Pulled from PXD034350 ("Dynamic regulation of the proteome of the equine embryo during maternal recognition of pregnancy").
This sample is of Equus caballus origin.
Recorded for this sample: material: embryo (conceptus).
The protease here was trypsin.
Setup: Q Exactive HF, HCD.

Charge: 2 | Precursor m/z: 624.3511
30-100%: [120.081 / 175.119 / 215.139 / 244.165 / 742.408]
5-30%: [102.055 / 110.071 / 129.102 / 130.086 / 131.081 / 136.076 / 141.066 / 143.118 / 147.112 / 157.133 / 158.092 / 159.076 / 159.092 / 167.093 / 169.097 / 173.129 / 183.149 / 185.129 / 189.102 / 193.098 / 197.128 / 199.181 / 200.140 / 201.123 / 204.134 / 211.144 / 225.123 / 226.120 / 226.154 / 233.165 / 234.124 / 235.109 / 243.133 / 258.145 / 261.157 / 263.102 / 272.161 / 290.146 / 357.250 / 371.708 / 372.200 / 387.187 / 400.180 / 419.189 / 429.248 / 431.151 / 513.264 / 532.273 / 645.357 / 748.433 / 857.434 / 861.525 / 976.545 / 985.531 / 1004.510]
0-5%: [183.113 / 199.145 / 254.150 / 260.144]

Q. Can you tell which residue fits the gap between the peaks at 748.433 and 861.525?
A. With a residue mass of 113.084, leucine or isoleucine (L/I) matches the gap of 113.092.

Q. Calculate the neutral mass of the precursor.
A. Multiplying (m/z − 1.00728) by 2 gives a neutral mass of 1246.688 Da.

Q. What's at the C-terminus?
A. Arginine, symbol R.

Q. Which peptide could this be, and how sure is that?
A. (+57.02)-TLDLPIYVTR, probable

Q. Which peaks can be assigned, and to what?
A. a(1) at 131.081, Imm-Y at 136.076, y(1)-NH3 at 158.092, b(1) at 159.076, y(1) at 175.119, a(2) at 244.165, b(2)-H2O at 254.150, b(2) at 272.161, b(3) at 387.187, y(6) at 748.433, y(7) at 861.525, y(8) at 976.545

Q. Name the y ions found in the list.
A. y1, y6, y7 and y8.

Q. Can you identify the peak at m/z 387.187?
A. At m/z 387.187 the ion is b(3), which denotes the first 3 residues (TLD), charge 1+.